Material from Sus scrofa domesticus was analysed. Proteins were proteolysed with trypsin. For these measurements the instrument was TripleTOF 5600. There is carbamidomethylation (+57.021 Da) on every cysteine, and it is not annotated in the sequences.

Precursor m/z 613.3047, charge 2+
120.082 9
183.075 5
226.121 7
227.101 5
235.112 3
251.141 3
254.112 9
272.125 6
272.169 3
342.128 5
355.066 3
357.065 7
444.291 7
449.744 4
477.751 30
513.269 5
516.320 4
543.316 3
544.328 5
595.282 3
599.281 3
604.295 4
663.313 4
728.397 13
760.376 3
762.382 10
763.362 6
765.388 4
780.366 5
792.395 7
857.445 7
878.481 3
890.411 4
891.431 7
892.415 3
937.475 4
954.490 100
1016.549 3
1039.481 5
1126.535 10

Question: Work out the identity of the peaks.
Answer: {"b2-18": 183.075, "b3-18": 254.112, "b3": 272.125, "y8(2+)": 477.751, "y9(2+)": 513.269, "y4": 516.320, "y6": 728.397, "y7": 857.445, "y8-17": 937.475, "y8": 954.490}

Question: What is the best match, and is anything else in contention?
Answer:
1. [Acetyl]-ASAPEDPVLER: confident